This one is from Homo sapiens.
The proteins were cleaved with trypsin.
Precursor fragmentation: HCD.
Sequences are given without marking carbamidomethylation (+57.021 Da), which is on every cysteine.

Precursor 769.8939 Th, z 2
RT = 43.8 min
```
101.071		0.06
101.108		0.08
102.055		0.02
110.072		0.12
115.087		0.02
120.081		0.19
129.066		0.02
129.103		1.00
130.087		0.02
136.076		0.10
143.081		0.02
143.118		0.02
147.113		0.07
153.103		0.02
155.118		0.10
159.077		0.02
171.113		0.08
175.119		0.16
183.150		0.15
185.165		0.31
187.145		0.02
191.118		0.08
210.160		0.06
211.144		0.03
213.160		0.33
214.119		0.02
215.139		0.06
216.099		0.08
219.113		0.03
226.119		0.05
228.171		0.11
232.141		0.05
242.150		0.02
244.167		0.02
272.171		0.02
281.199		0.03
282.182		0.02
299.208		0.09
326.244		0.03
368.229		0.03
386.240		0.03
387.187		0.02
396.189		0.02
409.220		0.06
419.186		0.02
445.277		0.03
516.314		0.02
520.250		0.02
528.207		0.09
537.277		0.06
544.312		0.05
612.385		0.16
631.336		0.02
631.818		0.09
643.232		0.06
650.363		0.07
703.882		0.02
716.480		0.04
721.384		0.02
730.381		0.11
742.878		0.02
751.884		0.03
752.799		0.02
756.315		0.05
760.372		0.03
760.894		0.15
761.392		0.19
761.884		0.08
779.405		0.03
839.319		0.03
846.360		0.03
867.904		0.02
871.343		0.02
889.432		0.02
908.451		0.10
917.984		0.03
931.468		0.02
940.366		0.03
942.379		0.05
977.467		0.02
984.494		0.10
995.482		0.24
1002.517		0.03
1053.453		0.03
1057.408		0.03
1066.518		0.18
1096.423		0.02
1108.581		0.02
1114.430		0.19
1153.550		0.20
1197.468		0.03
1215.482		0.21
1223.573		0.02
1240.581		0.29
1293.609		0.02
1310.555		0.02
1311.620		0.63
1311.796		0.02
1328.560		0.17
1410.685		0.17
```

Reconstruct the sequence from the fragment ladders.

The precursor has m/z 769.8939 and charge 2+, which gives a neutral mass of 1537.773 Da.

y series from the C-terminal end, starting value H2O + H+ (19.018):
y1 175.119: +156.101 = R
y3 409.220: +234.101 = a gap consistent with A + Y, or F + S, or H + P
y4 537.277: +128.057 = Q
y5 650.363: +113.086 = L/I
y6 779.405: +129.042 = E
y7 908.451: +129.046 = E
y8 995.482: +87.031 = S
y9 1066.518: +71.036 = A
y10 1153.550: +87.032 = S
y11 1240.581: +87.031 = S
y12 1311.620: +71.039 = A
y13 1410.685: +99.065 = V
Remainder from the last y ion to MH+: 128.10 = K

With a proton (1.007) as the starting point, the b ladder from the N-terminus reads:
b2 228.171: +227.164 = a gap consistent with K + V
b3 299.208: +71.037 = A
b4 386.240: +87.032 = S
b6 544.312: +158.072 = a gap consistent with A + S, or G + T
b7 631.336: +87.024 = S
b9 889.432: +258.096 = possibly E + E
b10 1002.517: +113.085 = L/I

So far the sequence reads KVASSASEELQ<gap 234.101>R, with masses in place of the unread parts. Read L as L or I.

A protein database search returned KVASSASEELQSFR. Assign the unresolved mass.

The gap of 234.101 is SF, calculated 234.100.
Whole peptide: calculated 1537.774 Da, measured 1537.773.

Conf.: 99%
Ions assigned: 175.119 -> y1; 409.220 -> y3; 537.277 -> y4; 650.363 -> y5; 779.405 -> y6; 908.451 -> y7; 995.482 -> y8; 1066.518 -> y9; 1153.550 -> y10; 1240.581 -> y11; 1311.620 -> y12; 1410.685 -> y13; 228.171 -> b2; 299.208 -> b3; 386.240 -> b4; 544.312 -> b6; 631.336 -> b7; 889.432 -> b9; 1002.517 -> b10; 520.250 -> y4-NH3; 977.467 -> y8-H2O; 1293.609 -> y12-H2O; 210.160 -> b2-H2O; 211.144 -> b2-NH3; 281.199 -> b3-H2O; 282.182 -> b3-NH3; 368.229 -> b4-H2O; 984.494 -> b10-H2O; 101.108 -> a1; 516.314 -> a6; 760.894 -> precursor-H2O²⁺; 143.118 -> int VA-CO; 159.077 -> int AS; 171.113 -> int VA; 216.099 -> int QS; 242.150 -> int LQ; 101.071 -> imm. Q; 102.055 -> imm. E; 120.081 -> imm. F; 761.392 -> precursor-H2O²⁺+i